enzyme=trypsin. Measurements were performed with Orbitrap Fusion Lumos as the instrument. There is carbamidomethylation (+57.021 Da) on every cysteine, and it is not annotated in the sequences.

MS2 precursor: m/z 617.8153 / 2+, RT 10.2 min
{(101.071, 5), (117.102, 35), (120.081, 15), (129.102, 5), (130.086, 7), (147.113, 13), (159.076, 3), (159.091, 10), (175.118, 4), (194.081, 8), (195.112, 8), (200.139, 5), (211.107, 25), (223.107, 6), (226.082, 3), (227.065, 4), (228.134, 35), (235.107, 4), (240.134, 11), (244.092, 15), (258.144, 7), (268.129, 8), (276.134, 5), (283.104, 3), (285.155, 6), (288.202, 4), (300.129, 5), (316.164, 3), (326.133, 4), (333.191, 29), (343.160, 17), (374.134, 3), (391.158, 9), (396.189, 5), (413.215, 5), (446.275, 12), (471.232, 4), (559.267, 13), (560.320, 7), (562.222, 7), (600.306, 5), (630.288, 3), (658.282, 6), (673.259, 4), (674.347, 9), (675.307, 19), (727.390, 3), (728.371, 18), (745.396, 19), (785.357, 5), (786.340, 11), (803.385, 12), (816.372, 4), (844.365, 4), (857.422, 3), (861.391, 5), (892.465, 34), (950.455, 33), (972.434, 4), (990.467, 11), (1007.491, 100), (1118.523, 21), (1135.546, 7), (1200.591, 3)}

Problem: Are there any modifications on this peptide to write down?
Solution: No, there is none to report.

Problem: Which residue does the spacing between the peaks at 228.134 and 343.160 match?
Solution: It works out to 115.026, which fits aspartate (D) (residue mass 115.027).

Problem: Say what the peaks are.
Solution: 1007.49 [y8] | 228.13 [b2] | 892.47 [y7] | 333.19 [y2] | 211.11 [b2-NH3] | 1118.52 [y9-NH3] | 745.40 [y6] | 675.31 [b6] | 728.37 [y6-NH3] | 343.16 [b3] | 244.09 [int(QD)] | 120.08 [imm F] | 147.11 [y1] | 446.28 [y3] | 990.47 [y8-NH3] | 159.09 [imm W] | 391.16 [int(QDF)] | 1135.55 [y9] | 130.09 [y1-NH3] | 560.32 [y4] | 285.16 [int(GNL)] | 658.28 [b6-NH3] | 300.13 [int(QGN)] | 101.07 [imm Q] | 600.31 [y5-NH3] | 276.13 [int(FQ)] | 200.14 [a2] | 413.22 [int(QGNL)] | 129.10 [y1-H2O] | 326.13 [b3-NH3] | 471.23 [int(GNLW)] | 316.16 [y2-NH3]

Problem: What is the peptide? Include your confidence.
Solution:
* VQDFQGNLWK	near certain, 99%

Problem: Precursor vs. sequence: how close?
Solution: The m/z calculates to 617.8144, so the error is +1.5 ppm.

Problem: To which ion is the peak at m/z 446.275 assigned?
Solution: m/z 446.275 represents y3, namely the last 3 residues (LWK), charge 1+.

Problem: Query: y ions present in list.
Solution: y1, y2, y3, y4, y6, y7, y8 and y9.

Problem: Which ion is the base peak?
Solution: m/z 1007.491 is due to y8, that is, the last 8 residues (DFQGNLWK), charge 1+.